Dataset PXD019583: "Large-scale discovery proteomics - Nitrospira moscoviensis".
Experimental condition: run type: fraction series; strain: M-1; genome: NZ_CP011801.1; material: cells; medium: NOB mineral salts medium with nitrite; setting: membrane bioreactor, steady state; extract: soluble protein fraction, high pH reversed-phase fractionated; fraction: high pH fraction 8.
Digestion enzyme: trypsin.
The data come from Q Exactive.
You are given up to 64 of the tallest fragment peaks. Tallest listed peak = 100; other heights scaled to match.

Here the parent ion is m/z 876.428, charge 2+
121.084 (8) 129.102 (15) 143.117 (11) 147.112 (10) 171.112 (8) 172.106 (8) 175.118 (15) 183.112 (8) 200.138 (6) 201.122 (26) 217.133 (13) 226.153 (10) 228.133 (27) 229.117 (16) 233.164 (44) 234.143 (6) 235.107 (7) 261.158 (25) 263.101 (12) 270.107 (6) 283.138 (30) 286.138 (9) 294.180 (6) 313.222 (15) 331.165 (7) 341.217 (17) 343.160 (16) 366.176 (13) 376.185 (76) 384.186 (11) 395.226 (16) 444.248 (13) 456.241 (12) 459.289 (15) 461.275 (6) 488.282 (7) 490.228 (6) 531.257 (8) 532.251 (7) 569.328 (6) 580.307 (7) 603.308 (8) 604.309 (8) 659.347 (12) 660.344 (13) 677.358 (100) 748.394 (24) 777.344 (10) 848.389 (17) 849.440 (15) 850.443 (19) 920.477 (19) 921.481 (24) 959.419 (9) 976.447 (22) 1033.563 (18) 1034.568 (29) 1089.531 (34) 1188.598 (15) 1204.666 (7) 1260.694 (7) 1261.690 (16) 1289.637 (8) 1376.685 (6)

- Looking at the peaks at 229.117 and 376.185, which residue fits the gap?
  Peak-to-peak difference 147.068; matches phenylalanine (F), residue mass 147.068.

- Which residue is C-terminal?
  Arginine, R.

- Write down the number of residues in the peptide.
  Number of residues: 15.

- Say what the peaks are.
  175.118: y1+ +R | 488.282: y4+ +ALE | 848.389: y7+ +AC[+57.0215]E | 976.447: y8+ +Q | 1089.531: y9+ +I | 1188.598: y10+ +V | 1289.637: y11+ +T | 1376.685: y12+ +S | 229.117: b2+ +LD | 376.185: b3+ +F | 959.419: y8-NH3+ | 201.122: a2+ | 341.217: int VIQ

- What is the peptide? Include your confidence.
  LDFSTVIQAC[+57.0215]EALER
Assignment confidence: firm
Likely co-fragmented peptide: LFDIGGILATAPGQTFK (2+), giving 147.112: y1+ | 261.158: b2+ | 294.180: y2+ | 395.226: y3+ | 580.307: y5+ | 603.308: b6+ | 677.358: y6+ | 748.394: y7+ | 849.440: y8+ | 920.477: y9+ | 1033.563: y10+ | 1260.694: y13+